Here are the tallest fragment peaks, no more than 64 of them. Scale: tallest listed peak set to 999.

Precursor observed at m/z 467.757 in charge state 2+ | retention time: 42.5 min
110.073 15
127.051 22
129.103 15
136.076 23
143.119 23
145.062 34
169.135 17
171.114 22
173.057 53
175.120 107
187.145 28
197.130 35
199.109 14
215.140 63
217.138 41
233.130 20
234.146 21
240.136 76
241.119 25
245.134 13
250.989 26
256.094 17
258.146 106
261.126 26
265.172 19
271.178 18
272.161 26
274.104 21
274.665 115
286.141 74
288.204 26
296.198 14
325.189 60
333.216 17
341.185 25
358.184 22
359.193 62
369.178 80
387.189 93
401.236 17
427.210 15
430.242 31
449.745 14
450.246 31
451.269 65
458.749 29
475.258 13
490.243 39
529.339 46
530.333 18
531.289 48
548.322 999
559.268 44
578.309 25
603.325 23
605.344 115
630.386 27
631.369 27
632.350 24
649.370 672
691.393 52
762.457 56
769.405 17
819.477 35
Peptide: N[Deamidated]GITPYLR - 0.99
Mods: deamidation on N1 | Elemental formula: C42H67N11O13 | Bond coverage: 7 of 7 | Precursor neutral mass: 933.499 Da | Order not fixed by the main ion series: none
Matched peaks: 136.076: imm(Y); 143.119: GI-CO internal; 145.062: a2+; 171.114: GI internal; 173.057: b2+; 175.120: y1+; 187.145: IT-CO internal; 197.130: IT-H2O internal; 199.109: TP internal; 215.140: IT internal; 233.130: PY-CO internal; 258.146: a3+; 261.126: PY internal; 271.178: y2-NH3+; 272.161: GIT internal; 274.665: y4++; 286.141: b3+; 288.204: y2+; 325.189: y5++; 359.193: a4+; 369.178: b4-H2O+; 387.189: b4+; 401.236: y7-H2O++; 451.269: y3+; 458.749: precursor-H2O++; 475.258: ITPY internal; 548.322: y4+; 632.350: y5-NH3+; 649.370: y5+; 762.457: y6+; 819.477: y7+

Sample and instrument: The biological material was derived from Homo sapiens. For digestion, trypsin was used. Precursor fragmentation: HCD.